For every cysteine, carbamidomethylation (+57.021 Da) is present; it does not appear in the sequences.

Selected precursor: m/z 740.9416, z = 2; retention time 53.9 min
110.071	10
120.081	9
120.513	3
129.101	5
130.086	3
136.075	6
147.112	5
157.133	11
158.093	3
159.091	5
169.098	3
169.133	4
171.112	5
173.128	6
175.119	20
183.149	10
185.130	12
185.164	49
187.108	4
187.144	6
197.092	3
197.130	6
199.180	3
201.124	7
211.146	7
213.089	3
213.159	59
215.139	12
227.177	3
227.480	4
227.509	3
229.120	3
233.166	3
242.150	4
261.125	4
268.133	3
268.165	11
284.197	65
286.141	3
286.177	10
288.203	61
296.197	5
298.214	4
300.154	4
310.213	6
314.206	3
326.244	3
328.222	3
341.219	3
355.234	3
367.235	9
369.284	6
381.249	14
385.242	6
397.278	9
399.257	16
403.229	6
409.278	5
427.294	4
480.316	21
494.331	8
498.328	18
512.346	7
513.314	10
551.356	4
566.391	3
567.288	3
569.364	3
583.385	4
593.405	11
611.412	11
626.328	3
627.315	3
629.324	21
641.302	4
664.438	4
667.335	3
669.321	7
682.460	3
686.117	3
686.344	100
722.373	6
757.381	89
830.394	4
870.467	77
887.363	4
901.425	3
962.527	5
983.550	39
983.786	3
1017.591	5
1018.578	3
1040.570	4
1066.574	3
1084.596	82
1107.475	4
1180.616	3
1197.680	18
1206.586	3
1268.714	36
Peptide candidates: {"VIAITLLAGPEDLR": "firm, 99%"}
Formula: C67H117N17O20
Calculated mass: 1479.8661 Da
Precursor mass error: +1.7 ppm
Matched intensity: 74%
Precursor neutral mass: 1479.869 Da
Residues whose order the peaks leave open: V1-I2, P10-E11
Peak annotations: y1-NH3+ 158.09 | y1+ 175.12 | a2+ 185.16 | int IT-CO 187.14 | int IT-H2O 197.13 | int LL-CO 199.18 | b2+ 213.16 | int IT 215.14 | int LL 227.18 | int LAG 242.15 | int AIT-H2O 268.17 | b3+ 284.20 | int AIT 286.18 | y2+ 288.20 | int IAI 298.21 | int ITL-H2O 310.21 | int ITL 328.22 | int LLAG 355.23 | a4+ 369.28 | b4+ 397.28 | int IAIT 399.26 | y3+ 403.23 | b5-H2O+ 480.32 | b5+ 498.33 | b6-H2O+ 593.41 | b6+ 611.41 | y5+ 629.32 | y6-NH3+ 669.32 | y6+ 686.34 | y7+ 757.38 | y8+ 870.47 | y9+ 983.55 | y10+ 1084.60 | y11+ 1197.68 | y12+ 1268.71

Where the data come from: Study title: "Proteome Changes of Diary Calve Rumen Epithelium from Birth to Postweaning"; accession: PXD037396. organism=Bos taurus. Rumen epithelium ground in liquid nitrogen, lysed in urea buffer, reduced, alkylated, acetone precipitated, trypsin digested and C18 desalted. Label-free nanoLC-MS/MS on a C18 column with a Q Exactive HF, data-dependent top-40 HCD. The sample: strain: Holstein; material: rumen epithelium. Proteolysis was carried out with trypsin. Spectra from Q Exactive HF, fragmentation method HCD.